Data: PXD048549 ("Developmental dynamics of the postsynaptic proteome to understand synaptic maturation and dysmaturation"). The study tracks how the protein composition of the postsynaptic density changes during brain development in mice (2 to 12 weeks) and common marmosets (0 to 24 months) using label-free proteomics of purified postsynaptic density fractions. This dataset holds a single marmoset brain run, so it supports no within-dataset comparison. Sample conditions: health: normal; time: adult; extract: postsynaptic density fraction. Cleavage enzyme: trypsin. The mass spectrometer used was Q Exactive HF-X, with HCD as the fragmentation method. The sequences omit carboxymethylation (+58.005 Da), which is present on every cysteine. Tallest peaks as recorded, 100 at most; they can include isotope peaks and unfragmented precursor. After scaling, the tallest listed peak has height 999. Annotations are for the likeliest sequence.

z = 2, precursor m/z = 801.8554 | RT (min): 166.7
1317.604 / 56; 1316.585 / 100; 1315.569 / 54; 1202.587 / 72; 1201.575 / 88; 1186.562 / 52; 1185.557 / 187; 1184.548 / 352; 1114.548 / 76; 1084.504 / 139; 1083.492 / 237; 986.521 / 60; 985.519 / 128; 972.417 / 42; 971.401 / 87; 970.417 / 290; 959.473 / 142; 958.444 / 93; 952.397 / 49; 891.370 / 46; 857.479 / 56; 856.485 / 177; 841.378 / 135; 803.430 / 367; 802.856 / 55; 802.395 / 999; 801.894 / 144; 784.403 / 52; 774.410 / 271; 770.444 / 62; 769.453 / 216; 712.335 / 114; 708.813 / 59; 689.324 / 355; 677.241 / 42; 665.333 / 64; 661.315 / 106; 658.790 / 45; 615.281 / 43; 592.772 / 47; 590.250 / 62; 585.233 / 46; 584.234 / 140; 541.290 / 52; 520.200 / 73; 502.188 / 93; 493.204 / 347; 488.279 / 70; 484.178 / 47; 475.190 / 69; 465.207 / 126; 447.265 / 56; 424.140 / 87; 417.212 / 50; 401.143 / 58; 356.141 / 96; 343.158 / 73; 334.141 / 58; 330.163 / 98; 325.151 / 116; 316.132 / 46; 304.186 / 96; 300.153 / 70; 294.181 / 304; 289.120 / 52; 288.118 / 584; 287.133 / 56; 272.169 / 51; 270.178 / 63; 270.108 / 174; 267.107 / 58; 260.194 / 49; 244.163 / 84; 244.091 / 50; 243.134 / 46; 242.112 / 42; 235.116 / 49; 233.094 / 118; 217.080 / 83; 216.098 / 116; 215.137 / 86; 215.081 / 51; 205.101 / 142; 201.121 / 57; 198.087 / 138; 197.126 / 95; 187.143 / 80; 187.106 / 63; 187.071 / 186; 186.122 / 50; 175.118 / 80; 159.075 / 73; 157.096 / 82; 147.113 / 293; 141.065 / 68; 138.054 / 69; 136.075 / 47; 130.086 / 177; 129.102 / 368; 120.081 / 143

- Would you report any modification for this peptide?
  No, nothing to report.

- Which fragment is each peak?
  m/z 147.113: y(1)
m/z 294.181: y(2)
m/z 584.234: y(4)
m/z 712.335: y(5)
m/z 841.378: y(6)
m/z 970.417: y(7)
m/z 1083.492: y(8)
m/z 1184.548: y(9)
m/z 592.772: y(9)^2
m/z 1315.569: y(10)
m/z 708.813: y(11)^2
m/z 187.071: b(2)
m/z 288.118: b(3)
m/z 520.200: b(5)
m/z 891.370: b(8)
m/z 129.102: y(1)-H2O
m/z 130.086: y(1)-NH3
m/z 952.397: y(7)-H2O
m/z 270.108: b(3)-H2O
m/z 401.143: b(4)-H2O
m/z 502.188: b(5)-H2O
m/z 615.281: b(6)-H2O
m/z 159.075: a(2)
m/z 316.132: internal-TMT-H2O
m/z 334.141: internal-TMT
m/z 120.081: imm F
m/z 289.120: b(3) isotope
m/z 585.233: y(4) isotope
m/z 1084.504: y(8) isotope
m/z 1185.557: y(9) isotope
m/z 1186.562: y(9) 2nd isotope

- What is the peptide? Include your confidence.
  {"ADTMTLEEKCEFK": "99%"}

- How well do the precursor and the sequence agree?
  We calculate m/z 801.8549, so the error is +0.6 ppm.

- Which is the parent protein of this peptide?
  Neuronal-specific septin-3 (SEPTIN3, A0A2R8P316, Callithrix jacchus), residues 700 to 712; it is shared, with other genes numbering 1.

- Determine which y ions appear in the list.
  y1, y2, y4, y5, y6, y7, y8, y9, y10 and y11.

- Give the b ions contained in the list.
  b2, b3, b5 and b8.